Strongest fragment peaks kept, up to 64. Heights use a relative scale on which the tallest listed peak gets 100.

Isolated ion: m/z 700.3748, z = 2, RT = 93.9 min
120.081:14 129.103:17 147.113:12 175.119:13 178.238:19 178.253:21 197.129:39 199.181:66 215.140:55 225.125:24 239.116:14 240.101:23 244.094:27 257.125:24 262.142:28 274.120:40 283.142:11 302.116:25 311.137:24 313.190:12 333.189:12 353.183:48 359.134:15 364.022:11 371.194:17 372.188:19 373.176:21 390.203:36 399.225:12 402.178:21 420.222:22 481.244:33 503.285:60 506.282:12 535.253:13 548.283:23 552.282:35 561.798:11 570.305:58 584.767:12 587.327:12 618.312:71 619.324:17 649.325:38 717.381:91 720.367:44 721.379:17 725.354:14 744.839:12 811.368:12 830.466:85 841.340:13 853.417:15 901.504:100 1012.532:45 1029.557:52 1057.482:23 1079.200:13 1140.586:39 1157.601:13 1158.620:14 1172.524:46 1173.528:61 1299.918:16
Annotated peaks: {"y1-H2O": 129.103, "y1": 147.113, "a2": 215.140, "b2-H2O": 225.125, "internal-QD": 244.094, "internal-QQ": 257.125, "y2": 262.142, "internal-QAL": 313.190, "b3-H2O": 353.183, "b3": 371.194, "y3-H2O": 372.188, "y3-NH3": 373.176, "y3": 390.203, "internal-ALVD": 399.225, "b4-H2O": 481.244, "y4": 503.285, "y9-H2O^2": 506.282, "b5-H2O": 552.282, "y10-H2O^2": 570.305, "y5": 618.312, "y6": 717.381, "y7": 830.466, "y8": 901.504, "y9-NH3": 1012.532, "y9": 1029.557, "y10-NH3": 1140.586}
Proposed peptide: EIQQALVDIQDK, very strong
Calculated mass: 1398.7355 Da
Mass error: -0.3 ppm
Matched intensity: 55%
Bonds covered: 9 of 11
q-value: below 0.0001
Source protein: Ufm1-specific protease (odr-8, Q94218)
Location: 448-459
Neutral mass: 1398.735 Da
Order not shown by the fragments: E1-Q3

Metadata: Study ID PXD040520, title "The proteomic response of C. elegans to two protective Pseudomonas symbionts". Sample source (organism): Caenorhabditis elegans. Recorded for this sample: material: whole body; genotype: wild type; treatment: Escherichia coli OP50 (control); time: 12 h post L4 (young adult); medium: peptone-free medium plates. Digestion protease: trypsin. Run on Orbitrap Fusion Lumos, fragmented with HCD.